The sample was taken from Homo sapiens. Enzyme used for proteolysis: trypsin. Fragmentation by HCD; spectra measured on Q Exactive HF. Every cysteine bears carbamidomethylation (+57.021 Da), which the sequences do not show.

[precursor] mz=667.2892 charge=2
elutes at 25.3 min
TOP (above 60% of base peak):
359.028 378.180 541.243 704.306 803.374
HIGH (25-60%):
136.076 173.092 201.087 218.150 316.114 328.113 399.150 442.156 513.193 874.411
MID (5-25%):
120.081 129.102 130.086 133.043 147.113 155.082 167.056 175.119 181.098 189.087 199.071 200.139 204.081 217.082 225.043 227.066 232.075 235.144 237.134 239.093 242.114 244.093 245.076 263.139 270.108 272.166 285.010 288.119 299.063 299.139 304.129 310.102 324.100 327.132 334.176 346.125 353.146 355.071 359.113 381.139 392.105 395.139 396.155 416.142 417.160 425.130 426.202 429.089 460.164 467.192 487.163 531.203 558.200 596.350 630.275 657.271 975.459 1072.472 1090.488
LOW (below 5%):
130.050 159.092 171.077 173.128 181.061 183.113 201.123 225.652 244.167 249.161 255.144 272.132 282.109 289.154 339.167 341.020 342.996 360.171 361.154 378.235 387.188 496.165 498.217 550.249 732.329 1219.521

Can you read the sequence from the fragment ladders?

The neutral mass calculated from the precursor m/z 667.2892 and charge 2+ is 1332.564 Da.

Start at 19.018 (water plus a proton) and follow the y series from the C-terminus:
y1 147.113: +128.095 = K
y2 218.150: +71.037 = A
y3 378.180: +160.030 = C(+57.02)
y4 541.243: +163.063 = Y
y5 704.306: +163.063 = Y
y6 803.374: +99.068 = V
y7 874.411: +71.037 = A
y8 975.459: +101.048 = T
y9 1090.488: +115.029 = D
y10 1219.521: +129.033 = E
What remains between the final y ion and the whole peptide (MH+)? 114.05 = a gap consistent with N, or G + G

b ladder as read from the N-terminus, with a proton (1.007) as the base:
b2 244.093: +243.086 = a gap that could be D + Q, or E + N, or G + W
b4 460.164: +216.071 = a gap that could be D + T, or E + S
b5 531.203: +71.039 = A
b6 630.275: +99.072 = V

These singly charged ions give only part of the sequence: (114.05 Da)EDTAVYYCAK.

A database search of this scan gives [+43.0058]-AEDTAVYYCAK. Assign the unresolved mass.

[+43.0058]-A weighs 114.043, for the gap of 114.05.
The whole peptide comes to 1332.566 Da, against 1332.564 measured.

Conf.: fairly high, 90%
Marked peaks: y1 = 147.11, y2 = 218.15, y3 = 378.18, y4 = 541.24, y5 = 704.31, y6 = 803.37, y7 = 874.41, y8 = 975.46, y9 = 1090.49, y10 = 1219.52, b2 = 244.09, b4 = 460.16, b5 = 531.20, b6 = 630.28, y1-H2O = 129.10, y1-NH3 = 130.09, y2-H2O = 200.14, y2-NH3 = 201.12, y3-H2O = 360.17, y3-NH3 = 361.15, y9-H2O = 1072.47, b4-H2O = 442.16, b5-H2O = 513.19, internal TA-H2O = 155.08, internal TA = 173.09, internal DT-CO = 189.09, internal DT-H2O = 199.07, internal CA-CO = 204.08, internal DT = 217.08, internal ED-H2O = 227.07, internal CA = 232.08, internal VY-CO = 235.14, internal ED = 245.08, internal VY = 263.14, internal DTA-H2O = 270.11, internal DTA = 288.12, internal YY-CO = 299.14, internal YC = 324.10, internal YY = 327.13, internal EDT-H2O = 328.11, internal AVY = 334.18, internal EDT = 346.13, internal DTAV = 387.19, internal YCA = 395.14, internal EDTA = 417.16, internal VYY = 426.20, internal YYC = 487.16, internal YYCA = 558.20, Imm-C(cam) = 133.04, Imm-Y = 136.08